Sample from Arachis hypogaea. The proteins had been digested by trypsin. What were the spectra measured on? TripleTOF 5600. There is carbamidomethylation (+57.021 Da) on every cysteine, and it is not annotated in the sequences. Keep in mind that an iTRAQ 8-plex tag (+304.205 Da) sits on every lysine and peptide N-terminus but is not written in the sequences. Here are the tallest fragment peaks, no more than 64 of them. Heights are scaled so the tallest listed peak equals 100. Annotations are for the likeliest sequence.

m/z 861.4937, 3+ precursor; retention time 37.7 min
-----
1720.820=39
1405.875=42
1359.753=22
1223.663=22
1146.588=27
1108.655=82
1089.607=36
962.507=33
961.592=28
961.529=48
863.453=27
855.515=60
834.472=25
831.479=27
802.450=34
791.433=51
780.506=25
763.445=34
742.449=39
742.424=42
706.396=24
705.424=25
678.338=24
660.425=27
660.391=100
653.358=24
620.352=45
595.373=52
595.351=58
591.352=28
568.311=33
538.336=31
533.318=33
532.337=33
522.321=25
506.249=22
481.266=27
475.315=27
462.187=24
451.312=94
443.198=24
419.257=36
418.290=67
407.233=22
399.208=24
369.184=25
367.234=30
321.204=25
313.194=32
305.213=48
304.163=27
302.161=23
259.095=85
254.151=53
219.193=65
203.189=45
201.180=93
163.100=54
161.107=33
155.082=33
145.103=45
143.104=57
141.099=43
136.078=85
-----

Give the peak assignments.
451.312	y_1
538.336	y_2
595.373	y_3
742.449	y_4
855.515	y_5
1108.655	y_8
1223.663	y_9
418.290	b_1
475.315	b_2
660.391	b_4
791.433	b_5
961.529	b_7
1089.607	b_8
1359.753	b_11
419.257	y_5-H2O++
653.358	y_10-NH3++
802.450	y_13-H2O++
367.234	int(PGVL)

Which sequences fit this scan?
LGANMAVQGNVDPGVLFGSK, probability 99%